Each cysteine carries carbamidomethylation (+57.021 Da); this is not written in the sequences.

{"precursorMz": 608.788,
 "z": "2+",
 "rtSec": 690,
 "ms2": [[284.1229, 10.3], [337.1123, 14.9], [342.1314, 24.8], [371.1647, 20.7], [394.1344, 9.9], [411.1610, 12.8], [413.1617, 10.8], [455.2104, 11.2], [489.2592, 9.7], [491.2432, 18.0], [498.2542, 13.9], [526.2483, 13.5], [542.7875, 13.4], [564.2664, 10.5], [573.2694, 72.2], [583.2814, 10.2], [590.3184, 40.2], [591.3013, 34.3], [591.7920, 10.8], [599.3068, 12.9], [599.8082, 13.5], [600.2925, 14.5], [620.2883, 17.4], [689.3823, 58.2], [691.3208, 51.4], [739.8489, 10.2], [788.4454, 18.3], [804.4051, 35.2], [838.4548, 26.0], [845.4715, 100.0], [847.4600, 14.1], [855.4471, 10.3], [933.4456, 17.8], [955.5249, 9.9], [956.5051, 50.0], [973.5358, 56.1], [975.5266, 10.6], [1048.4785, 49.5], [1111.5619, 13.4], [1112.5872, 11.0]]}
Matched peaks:
- 491.2432: y4
- 620.2883: y5
- 691.3208: y6
- 804.4051: y7
- 933.4456: y8
- 1048.4785: y9
- 573.2694: y10(2+)
- 284.1229: b3
- 413.1617: b4
- 526.2483: b5
- 564.2664: y10-H2O(2+)
- 498.2542: a5
- 455.2104: PDEL internal
Putative IDs: {"APDELAESEQK": "high, 99%"}
PTMs: none
Share of listed intensity explained: 34%
Bond coverage: 7 of 10
From protein: DNA polymerase III subunit gamma/tau (dnaX, Q1DAZ7)
Organism: Myxococcus xanthus
Measured neutral mass: 1215.561 Da
Order not fixed by the main ion series: S8-K11
Further peaks fit a co-eluting peptide: NQQGVVTNEVK [z=2] - b3 371.1647, y6 689.3823, y7 788.4454, y8 845.4715

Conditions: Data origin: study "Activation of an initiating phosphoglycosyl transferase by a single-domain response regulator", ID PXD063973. In terms of species, the sample is from Myxococcus xanthus DK 1622. Sample conditions: strain: DK1622 background; material: cells. The proteins were cleaved with trypsin. Spectra were acquired by HCD fragmentation; the instrument was Orbitrap Exploris 480.